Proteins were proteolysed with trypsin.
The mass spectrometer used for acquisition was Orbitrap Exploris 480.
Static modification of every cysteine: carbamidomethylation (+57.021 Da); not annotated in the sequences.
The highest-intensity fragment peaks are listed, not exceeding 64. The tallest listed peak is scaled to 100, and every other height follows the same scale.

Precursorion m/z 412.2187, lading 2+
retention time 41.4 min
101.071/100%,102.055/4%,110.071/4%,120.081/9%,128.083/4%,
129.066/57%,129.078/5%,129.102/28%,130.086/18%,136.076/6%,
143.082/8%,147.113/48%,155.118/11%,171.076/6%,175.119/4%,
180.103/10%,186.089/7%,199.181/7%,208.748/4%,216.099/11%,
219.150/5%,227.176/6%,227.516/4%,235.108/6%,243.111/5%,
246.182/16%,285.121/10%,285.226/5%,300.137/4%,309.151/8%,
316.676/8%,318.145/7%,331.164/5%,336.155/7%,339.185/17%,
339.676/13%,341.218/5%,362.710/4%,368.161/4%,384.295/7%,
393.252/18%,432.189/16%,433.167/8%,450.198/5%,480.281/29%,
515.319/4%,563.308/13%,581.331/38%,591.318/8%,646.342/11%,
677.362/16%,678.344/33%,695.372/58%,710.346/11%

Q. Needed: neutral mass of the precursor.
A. Taking the proton mass 1.00728 off the m/z and then multiplying by 2 gives 822.423 Da.

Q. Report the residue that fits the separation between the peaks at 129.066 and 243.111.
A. The observed gap, 114.045, agrees with the residue mass of asparagine (N), 114.043.

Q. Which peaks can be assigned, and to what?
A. 147.113 (y1 +K), 246.182 (y2 +V), 393.252 (y3 +F), 480.281 (y4 +S), 581.331 (y5 +T), 695.372 (y6 +N), 129.066 (b2 +GA), 243.111 (b3 +N), 129.102 (y1-18), 130.086 (y1-17), 677.362 (y6-18), 678.344 (y6-17), 339.185 (y6-18^2), 339.676 (y6-17^2), 101.071 (a2), 186.089 (internal AN), 216.099 (internal NT), 235.108 (internal SF), 318.145 (internal TSF-18), 336.155 (internal TSF), 450.198 (internal NTSF), 120.081 (imm F)

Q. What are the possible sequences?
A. GANTSFVK
Match probability: 99%
Alternatives: none close